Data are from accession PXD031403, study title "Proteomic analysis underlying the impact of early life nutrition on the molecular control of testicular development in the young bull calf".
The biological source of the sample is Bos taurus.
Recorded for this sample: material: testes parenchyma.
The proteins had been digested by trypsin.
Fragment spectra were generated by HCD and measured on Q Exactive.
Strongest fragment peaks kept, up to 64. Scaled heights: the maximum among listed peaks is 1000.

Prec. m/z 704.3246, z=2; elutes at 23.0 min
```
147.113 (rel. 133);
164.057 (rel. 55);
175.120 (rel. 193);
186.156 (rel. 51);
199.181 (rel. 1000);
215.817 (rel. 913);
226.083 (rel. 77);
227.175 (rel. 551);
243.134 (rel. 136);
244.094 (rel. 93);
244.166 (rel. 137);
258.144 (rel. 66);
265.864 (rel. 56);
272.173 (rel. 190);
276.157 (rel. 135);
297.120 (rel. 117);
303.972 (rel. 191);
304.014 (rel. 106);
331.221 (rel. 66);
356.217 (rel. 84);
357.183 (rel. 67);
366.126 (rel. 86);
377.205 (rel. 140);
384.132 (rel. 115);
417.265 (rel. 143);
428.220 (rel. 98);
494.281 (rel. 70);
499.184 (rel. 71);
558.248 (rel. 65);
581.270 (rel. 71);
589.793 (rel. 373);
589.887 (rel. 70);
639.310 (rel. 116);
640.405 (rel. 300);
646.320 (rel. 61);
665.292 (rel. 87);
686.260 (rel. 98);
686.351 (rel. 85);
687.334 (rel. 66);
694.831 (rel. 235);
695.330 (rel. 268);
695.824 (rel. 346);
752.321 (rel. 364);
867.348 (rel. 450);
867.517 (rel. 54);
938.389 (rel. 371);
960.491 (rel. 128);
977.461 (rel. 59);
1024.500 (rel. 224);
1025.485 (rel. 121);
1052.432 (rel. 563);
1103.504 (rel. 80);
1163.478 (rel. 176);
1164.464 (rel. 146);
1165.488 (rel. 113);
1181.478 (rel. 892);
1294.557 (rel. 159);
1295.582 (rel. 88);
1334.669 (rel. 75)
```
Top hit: ILENADSC[Carbamidomethyl]QTEK, very strong
Elemental formula: C56H94N16O24S; Calculated monoisotopic mass: 1406.6348 Da; Mass error: -0.1 ppm; Intensity explained: 56%; Protein: Ribosome assembly protein METTL17, mitochondrial (METTL17, Q2TBP8); Position in protein: 119-130
Peak annotations:
```
147.113 (rel. 133) (y1);
164.057 (rel. 55) (unassigned);
175.120 (rel. 193) (unassigned);
186.156 (rel. 51) (unassigned);
199.181 (rel. 1000) (a2);
215.817 (rel. 913) (unassigned);
226.083 (rel. 77) (int EN-H2O);
227.175 (rel. 551) (b2);
243.134 (rel. 136) (int LE);
244.094 (rel. 93) (int EN);
244.166 (rel. 137) (unassigned);
258.144 (rel. 66) (y2-H2O);
265.864 (rel. 56) (unassigned);
272.173 (rel. 190) (unassigned);
276.157 (rel. 135) (y2);
297.120 (rel. 117) (unassigned);
303.972 (rel. 191) (unassigned);
304.014 (rel. 106) (unassigned);
331.221 (rel. 66) (unassigned);
356.217 (rel. 84) (b3);
357.183 (rel. 67) (unassigned);
366.126 (rel. 86) (unassigned);
377.205 (rel. 140) (y3);
384.132 (rel. 115) (unassigned);
417.265 (rel. 143) (unassigned);
428.220 (rel. 98) (unassigned);
494.281 (rel. 70) (unassigned);
499.184 (rel. 71) (unassigned);
558.248 (rel. 65) (unassigned);
581.270 (rel. 71) (unassigned);
589.793 (rel. 373) (unassigned);
589.887 (rel. 70) (unassigned);
639.310 (rel. 116) (b6-NH3);
640.405 (rel. 300) (unassigned);
646.320 (rel. 61) (unassigned);
665.292 (rel. 87) (y5);
686.260 (rel. 98) (unassigned);
686.351 (rel. 85) (unassigned);
687.334 (rel. 66) (unassigned);
694.831 (rel. 235) (unassigned);
695.330 (rel. 268) (p-H2O++);
695.824 (rel. 346) (p-NH3++);
752.321 (rel. 364) (y6);
867.348 (rel. 450) (y7);
867.517 (rel. 54) (unassigned);
938.389 (rel. 371) (y8);
960.491 (rel. 128) (unassigned);
977.461 (rel. 59) (unassigned);
1024.500 (rel. 224) (unassigned);
1025.485 (rel. 121) (unassigned);
1052.432 (rel. 563) (y9);
1103.504 (rel. 80) (unassigned);
1163.478 (rel. 176) (y10-H2O);
1164.464 (rel. 146) (y10-NH3);
1165.488 (rel. 113) (unassigned);
1181.478 (rel. 892) (y10);
1294.557 (rel. 159) (y11);
1295.582 (rel. 88) (unassigned);
1334.669 (rel. 75) (unassigned)
```